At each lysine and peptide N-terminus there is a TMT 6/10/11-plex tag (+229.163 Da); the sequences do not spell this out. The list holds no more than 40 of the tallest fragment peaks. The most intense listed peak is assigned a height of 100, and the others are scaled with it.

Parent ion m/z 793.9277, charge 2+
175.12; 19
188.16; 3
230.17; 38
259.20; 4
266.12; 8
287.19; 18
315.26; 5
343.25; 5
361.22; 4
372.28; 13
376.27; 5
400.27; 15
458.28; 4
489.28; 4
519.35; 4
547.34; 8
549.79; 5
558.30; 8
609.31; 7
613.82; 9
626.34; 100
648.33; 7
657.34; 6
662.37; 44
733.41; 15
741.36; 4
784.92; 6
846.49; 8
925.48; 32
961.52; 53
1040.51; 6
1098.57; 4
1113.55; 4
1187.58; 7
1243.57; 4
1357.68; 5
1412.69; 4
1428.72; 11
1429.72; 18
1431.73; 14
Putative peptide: GLFDALDHQSVR, very strong, 99%
Modifications: only the fixed ones; Protein match: Cytochrome c1, heme protein, mitochondrial (Cyt-c1, Q9VRL0); Taxon: Drosophila melanogaster; Measured neutral mass: 1585.841 Da; Order not fixed by the main ion series: none
Matched peaks: 175.12 (y1), 230.17 (cleaved tag), 259.20 (a1), 266.12 (int(HQ)), 287.19 (b1), 361.22 (y3), 372.28 (a2), 400.27 (b2), 489.28 (y4), 519.35 (a3), 547.34 (b3), 549.79 (b8++), 609.31 (y5-NH3), 613.82 (b9++), 626.34 (y5), 648.33 (b10-H2O++), 657.34 (b10++), 662.37 (b4), 733.41 (b5), 741.36 (y6), 784.92 (precursor-H2O++), 846.49 (b6), 925.48 (y8), 961.52 (b7), 1040.51 (y9), 1098.57 (b8), 1187.58 (y10)

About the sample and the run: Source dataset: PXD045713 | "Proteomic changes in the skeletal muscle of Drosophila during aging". The sample comes from Drosophila melanogaster. Sample details: run type: fraction series; strain: w1118; material: thorax (skeletal muscle), male; mixed conditions: age 1 week and 8 weeks; fraction: 5. Proteins were cut into peptides with trypsin. The measurements used Orbitrap Fusion as the mass spectrometer and HCD for fragmentation.